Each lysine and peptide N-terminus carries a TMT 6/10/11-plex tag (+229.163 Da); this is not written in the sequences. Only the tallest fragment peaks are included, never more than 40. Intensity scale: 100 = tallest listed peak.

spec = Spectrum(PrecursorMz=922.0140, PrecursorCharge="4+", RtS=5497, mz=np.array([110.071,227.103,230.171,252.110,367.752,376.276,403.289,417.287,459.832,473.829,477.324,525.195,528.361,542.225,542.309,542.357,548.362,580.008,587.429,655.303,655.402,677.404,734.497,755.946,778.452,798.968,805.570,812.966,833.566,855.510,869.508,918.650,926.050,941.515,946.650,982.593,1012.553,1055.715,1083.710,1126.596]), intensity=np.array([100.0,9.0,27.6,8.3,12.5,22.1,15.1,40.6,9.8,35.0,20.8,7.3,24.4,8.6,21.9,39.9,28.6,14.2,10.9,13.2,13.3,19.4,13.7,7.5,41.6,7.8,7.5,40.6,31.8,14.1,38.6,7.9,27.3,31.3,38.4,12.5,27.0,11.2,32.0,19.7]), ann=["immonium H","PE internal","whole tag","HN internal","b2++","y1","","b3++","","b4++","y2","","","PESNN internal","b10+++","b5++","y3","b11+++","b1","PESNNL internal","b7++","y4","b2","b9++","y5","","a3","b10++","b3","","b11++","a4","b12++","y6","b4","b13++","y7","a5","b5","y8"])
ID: KFVIHPESNNLIIIETDHNAYTEATK (very strong)
PTMs: only the fixed ones
Formula: C158[13C]12H269N38[15N]3O49
Error: +3.7 ppm
Explained intensity: 91%
Bond coverage: 19 of 25
Source protein: Splicing factor 3B subunit 3 (SF3B3, Q15393)
Position in protein: 787-812
Organism: Homo sapiens

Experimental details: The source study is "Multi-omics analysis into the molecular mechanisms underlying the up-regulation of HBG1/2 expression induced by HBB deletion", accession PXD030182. The biological source of the sample is Homo sapiens. Protease for the digest: trypsin. Instrument used: LTQ Orbitrap. Fragmentation used: HCD.